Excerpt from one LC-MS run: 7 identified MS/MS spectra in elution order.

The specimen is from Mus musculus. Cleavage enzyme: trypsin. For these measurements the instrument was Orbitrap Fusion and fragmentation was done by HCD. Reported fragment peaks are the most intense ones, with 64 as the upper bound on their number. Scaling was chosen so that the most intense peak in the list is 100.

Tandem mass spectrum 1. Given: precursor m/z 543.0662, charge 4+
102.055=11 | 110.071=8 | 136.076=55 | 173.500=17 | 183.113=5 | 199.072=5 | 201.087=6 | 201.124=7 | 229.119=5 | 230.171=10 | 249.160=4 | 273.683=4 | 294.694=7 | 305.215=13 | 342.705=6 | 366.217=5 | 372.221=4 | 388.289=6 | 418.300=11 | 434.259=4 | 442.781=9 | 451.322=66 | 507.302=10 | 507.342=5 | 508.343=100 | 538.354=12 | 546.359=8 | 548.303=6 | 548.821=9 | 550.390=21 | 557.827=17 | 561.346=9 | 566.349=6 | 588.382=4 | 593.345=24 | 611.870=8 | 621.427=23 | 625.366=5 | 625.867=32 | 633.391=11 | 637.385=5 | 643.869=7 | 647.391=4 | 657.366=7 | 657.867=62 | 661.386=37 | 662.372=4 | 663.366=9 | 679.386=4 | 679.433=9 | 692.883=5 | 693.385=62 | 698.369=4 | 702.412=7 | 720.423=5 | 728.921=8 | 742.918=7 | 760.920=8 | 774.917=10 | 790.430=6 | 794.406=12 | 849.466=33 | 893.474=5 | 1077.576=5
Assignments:
451.322: y1
508.343: y2
621.427: y3
442.781: b2++
507.302: b3++
557.827: b4++
593.345: b5++
657.867: b6++
693.385: b7++
774.917: b8++
548.821: b4-H2O++
201.087: internal AE
102.055: E immonium
136.076: Y immonium
305.215: cleaved tag
Plausible peptides:
* (+304.21)-M(+15.99)K(+304.21)ETAEAYLGK(+304.21) (99%)
Precursor mass error: +1.1 ppm | Taxon: Mus musculus | Precursor neutral mass: 2168.236 Da | Residues whose order the peaks leave open: M1-K2
Probable second peptide in the scan: (+304.21)-ATEGMVVADK(+304.21) (3+), giving y2 566.349, y3 637.385, b4 663.366, b5 794.406, b6 893.474

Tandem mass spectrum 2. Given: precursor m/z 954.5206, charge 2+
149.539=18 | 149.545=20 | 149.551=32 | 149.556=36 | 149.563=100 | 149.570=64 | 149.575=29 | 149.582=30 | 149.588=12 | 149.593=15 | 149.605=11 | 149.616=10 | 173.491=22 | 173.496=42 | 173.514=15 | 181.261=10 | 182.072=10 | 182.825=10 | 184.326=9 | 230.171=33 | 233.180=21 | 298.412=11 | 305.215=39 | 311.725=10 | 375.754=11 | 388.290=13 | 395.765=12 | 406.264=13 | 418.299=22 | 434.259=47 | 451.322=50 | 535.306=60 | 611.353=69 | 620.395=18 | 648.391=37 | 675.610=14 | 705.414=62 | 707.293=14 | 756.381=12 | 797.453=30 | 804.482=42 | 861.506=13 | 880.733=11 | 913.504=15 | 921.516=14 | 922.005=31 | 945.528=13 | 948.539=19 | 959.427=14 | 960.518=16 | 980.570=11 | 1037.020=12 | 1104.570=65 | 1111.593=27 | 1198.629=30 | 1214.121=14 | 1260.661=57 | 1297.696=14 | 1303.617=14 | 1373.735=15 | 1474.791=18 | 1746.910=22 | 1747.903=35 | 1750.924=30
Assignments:
451.322: y1
611.353: y2
797.453: y4
960.518: y5
1104.570: y7
1260.661: y9
1373.735: y10
1474.791: y11
434.259: b1
535.306: b2
648.391: b3
705.414: b4
804.482: b5
861.506: b6
948.539: b7
1111.593: b8
1198.629: b9
1297.696: b10
406.264: a1
620.395: a3
945.528: precursor-H2O++
305.215: cleaved tag
Plausible peptides:
* (+304.21)-ETIGVGSYSVC(+57.02)K(+304.21) (99%)
Precursor mass error: -2.8 ppm | Taxon: Mus musculus | Precursor neutral mass: 1907.027 Da | Residues whose order the peaks leave open: none

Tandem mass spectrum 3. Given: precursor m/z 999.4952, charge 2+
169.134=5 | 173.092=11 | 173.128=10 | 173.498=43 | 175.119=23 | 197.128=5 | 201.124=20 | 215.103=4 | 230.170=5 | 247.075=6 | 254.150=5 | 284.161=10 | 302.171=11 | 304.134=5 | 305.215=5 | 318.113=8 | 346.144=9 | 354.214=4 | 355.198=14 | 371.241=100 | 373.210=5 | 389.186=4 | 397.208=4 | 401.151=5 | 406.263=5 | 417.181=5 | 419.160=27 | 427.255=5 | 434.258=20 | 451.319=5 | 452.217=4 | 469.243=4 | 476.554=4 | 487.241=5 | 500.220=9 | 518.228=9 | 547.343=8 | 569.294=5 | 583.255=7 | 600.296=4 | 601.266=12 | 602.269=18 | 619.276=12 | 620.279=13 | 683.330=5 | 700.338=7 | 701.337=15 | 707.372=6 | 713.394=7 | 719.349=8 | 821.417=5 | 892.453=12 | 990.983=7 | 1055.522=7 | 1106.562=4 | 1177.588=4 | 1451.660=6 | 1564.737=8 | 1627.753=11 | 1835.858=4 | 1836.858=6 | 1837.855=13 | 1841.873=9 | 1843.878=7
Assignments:
175.119: y1
371.241: y3
713.394: y6
1177.588: y10
1451.660: y12
1564.737: y13
434.258: b1
547.343: b2
707.372: b3
821.417: b4
892.453: b5
1055.522: b6
1627.753: b11
354.214: y3-NH3
469.243: y4-NH3
406.263: a1
990.983: precursor-NH3++
305.215: cleaved tag
Plausible peptides:
* (+304.21)-EIC(+57.02)NAYTELNDPVR (99%)
Precursor mass error: -4.5 ppm | Taxon: Mus musculus | Precursor neutral mass: 1996.976 Da | Residues whose order the peaks leave open: T7-E8, L9-D11, P12-V13

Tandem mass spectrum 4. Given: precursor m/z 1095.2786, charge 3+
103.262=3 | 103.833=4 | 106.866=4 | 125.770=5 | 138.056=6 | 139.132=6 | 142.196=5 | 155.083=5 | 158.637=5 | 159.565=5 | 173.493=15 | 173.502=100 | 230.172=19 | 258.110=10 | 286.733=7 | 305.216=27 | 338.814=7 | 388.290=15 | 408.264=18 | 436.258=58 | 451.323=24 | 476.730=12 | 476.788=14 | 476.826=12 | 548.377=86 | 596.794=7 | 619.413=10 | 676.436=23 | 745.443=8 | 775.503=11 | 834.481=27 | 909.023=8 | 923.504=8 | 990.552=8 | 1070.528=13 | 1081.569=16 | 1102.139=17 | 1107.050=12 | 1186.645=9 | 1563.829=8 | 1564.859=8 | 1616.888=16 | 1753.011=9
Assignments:
451.323: y1
548.377: y2
619.413: y3
676.436: y4
775.503: y5
1616.888: y13
1102.139: y16++
436.258: b1
923.504: b6
1081.569: b8
834.481: b11++
990.552: b14++
408.264: a1
155.083: internal PG
258.110: internal QE
305.216: cleaved tag
Plausible peptides:
* (+304.21)-MPSFGVSAPGK(+304.21)PSQEASLEVGAPK(+304.21) (90%)
Precursor mass error: +1.1 ppm | Taxon: Mus musculus | Precursor neutral mass: 3282.814 Da | Residues whose order the peaks leave open: P2-V6, S7-A8, P9-K11, P12-Q14, E15-E19

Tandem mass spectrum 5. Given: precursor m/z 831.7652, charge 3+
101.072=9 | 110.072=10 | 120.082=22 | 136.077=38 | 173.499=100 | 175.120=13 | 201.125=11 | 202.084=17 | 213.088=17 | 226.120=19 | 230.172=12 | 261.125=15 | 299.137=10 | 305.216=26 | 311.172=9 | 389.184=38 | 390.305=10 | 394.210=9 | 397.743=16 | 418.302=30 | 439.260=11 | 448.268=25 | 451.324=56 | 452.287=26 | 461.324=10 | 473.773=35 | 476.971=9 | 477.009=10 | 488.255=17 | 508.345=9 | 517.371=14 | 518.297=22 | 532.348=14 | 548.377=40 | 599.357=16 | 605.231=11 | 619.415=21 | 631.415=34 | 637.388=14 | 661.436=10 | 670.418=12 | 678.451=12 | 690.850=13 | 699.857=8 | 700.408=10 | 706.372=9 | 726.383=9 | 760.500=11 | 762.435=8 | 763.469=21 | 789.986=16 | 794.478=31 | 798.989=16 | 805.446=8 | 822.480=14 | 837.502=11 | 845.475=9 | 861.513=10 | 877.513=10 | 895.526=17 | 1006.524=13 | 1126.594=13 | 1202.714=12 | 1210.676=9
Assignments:
451.324: y1
508.345: y2
637.388: y3
837.502: y5
1006.524: b6
120.082: F immonium
305.216: cleaved tag
Plausible peptides:
* (+304.21)-VENPFDFM(+15.99)ENISLEGK(+304.21) (90%)
Precursor mass error: -0.7 ppm | Taxon: Mus musculus | Precursor neutral mass: 2492.274 Da | Residues whose order the peaks leave open: V1-D6, F7-I11, S12-L13

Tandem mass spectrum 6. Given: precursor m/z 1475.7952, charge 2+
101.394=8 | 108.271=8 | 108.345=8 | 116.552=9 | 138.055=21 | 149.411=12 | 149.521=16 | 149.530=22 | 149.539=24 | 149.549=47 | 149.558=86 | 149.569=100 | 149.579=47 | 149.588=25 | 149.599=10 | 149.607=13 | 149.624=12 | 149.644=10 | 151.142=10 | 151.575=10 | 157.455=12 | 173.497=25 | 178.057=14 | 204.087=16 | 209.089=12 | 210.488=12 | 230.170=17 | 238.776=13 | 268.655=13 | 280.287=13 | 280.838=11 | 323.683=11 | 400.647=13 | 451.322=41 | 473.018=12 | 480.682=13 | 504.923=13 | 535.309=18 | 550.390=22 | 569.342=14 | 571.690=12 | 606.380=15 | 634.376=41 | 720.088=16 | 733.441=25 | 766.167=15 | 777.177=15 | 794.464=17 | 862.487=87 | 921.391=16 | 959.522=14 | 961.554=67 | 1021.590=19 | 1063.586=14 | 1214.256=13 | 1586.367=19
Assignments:
451.322: y1
550.390: y2
794.464: y4
1021.590: y7
535.309: b2
634.376: b3
733.441: b4
862.487: b5
961.554: b6
606.380: a3
Plausible peptides:
* (+304.21)-ETVVEVPQVTWEDIGGLEDVK(+304.21) (90%)
Precursor mass error: -2.5 ppm | Taxon: Mus musculus | Precursor neutral mass: 2949.576 Da | Residues whose order the peaks leave open: E1-T2, P7-I14, G15-L17, E18-D19

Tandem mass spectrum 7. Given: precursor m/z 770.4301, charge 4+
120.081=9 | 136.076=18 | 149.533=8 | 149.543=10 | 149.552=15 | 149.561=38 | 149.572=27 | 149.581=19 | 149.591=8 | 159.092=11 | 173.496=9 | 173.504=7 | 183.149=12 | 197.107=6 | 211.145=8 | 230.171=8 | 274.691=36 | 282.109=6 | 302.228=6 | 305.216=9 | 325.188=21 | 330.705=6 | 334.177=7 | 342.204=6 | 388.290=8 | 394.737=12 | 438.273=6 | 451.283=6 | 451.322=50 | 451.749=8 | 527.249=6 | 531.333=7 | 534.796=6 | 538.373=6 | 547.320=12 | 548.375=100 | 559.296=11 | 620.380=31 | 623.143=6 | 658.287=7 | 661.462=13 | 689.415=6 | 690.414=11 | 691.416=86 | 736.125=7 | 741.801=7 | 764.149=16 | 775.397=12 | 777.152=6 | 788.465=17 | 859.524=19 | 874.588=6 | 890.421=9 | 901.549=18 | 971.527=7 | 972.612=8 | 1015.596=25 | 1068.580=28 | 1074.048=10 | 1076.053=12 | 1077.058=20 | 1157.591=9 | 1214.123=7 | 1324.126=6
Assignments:
451.322: y1
548.375: y2
274.691: y2++
661.462: y3
620.380: b3
691.416: b4
788.465: b5
901.549: b6
1015.596: b7
531.333: b2-H2O
183.149: internal PI-CO
211.145: internal PI
325.188: internal PIN
334.177: internal YGL
527.249: internal PSDIN
658.287: internal PSDINM
136.076: Y immonium
305.216: cleaved tag
Plausible peptides:
* (+304.21)-MLAAPINPSDINMIQGNYGLLPK(+304.21) (90%)
Precursor mass error: +0.3 ppm | Taxon: Mus musculus | Precursor neutral mass: 3077.691 Da | Residues whose order the peaks leave open: M1-A3, P8-L20
Probable second peptide in the scan: (+304.21)-GANIQLLDLPGIIEGAAQGR (3+), giving b3 547.320, y6 559.296, y10 971.527, y11 1068.580